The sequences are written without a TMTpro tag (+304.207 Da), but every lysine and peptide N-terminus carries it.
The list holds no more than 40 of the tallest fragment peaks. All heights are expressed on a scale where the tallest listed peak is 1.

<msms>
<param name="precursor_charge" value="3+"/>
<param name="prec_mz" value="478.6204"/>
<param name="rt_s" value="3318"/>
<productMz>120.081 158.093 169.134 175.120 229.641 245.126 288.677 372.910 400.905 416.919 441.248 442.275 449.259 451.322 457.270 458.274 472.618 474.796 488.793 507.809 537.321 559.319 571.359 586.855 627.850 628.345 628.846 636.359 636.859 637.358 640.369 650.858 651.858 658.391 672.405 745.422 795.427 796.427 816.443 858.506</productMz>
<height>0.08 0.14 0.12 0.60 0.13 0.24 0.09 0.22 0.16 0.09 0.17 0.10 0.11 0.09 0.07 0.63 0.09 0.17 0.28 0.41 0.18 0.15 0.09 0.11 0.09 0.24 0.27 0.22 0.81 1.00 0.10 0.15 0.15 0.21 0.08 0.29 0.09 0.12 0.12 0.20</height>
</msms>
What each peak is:
175.120 y1 +R
458.274 y4 +PVS
229.641 y4^2
571.359 y5 +L
658.391 y6 +S
745.422 y7 +S
858.506 y8 +L
507.809 y9^2 +R
288.677 b2^2 +DR
488.793 b6^2
537.321 b7^2 +P
586.855 b8^2 +V
158.093 y1-NH3
245.126 y2-NH3
441.248 y4-NH3
559.319 b2-NH3
672.405 b3-NH3
472.618 precursor-H2O^3
Likeliest peptide: DRLSSLPVSR (firm, 99%)
PTMs: only the fixed ones
Calculated mass: 1432.8323 Da
Share of listed intensity explained: 47%
Bonds covered: 9 of 9
Precursor neutral mass: 1432.839 Da

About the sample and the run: organism=Mus musculus. Conditions of this sample: run type: fraction series; material: hippocampus; fraction: 40. Digestion: trypsin. Fragmentation by HCD; spectra measured on Orbitrap Exploris 480.